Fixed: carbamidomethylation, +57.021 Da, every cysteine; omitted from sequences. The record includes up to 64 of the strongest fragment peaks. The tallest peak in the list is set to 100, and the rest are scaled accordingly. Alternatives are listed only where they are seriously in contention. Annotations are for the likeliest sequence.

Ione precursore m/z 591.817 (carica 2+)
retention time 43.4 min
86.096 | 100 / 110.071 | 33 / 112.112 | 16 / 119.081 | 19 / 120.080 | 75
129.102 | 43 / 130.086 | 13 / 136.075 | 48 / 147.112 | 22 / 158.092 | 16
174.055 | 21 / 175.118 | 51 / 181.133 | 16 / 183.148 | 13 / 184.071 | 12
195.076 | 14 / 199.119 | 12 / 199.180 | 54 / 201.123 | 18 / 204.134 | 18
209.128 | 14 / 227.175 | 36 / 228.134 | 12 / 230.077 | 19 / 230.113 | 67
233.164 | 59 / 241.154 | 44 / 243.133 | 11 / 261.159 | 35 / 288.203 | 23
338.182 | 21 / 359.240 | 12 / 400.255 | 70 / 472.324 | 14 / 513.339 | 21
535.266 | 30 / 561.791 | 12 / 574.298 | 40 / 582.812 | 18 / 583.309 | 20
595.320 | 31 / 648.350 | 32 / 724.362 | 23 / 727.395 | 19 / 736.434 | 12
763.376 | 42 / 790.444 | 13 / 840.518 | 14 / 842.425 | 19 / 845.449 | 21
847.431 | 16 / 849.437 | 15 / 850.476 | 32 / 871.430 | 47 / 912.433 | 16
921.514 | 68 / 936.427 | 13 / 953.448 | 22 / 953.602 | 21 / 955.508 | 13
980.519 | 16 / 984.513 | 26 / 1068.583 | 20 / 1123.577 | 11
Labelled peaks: {"y1": 175.118, "y2": 338.182, "y5": 595.320, "y6": 724.362, "y7": 871.430, "y8": 984.513, "b1": 199.119, "b7": 845.449, "y1-NH3": 158.092, "precursor-H2O 2+": 582.812, "precursor-NH3 2+": 583.309, "imm L/I": 86.096, "imm F": 120.080, "imm Y": 136.075}
Best hit: (+42.01)-RIFESLGYR
Match confidence: 90%
Modified residues: acetylation on the N-terminus | Matched intensity: 29% | Bonds covered: 6 of 8 | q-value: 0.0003 | Residues the ladder does not order: S5-G7

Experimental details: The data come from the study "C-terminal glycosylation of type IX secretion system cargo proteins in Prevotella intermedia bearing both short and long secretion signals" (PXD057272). This one is from Prevotella intermedia ATCC 25611 = DSM 20706. Recorded for this sample: strain: ATCC 25611; medium: brain-heart infusion and tryptic soy broth with hemin, vitamin K and cysteine; time: 24 h growth. Digestion: trypsin. The instrument was Orbitrap Fusion Lumos.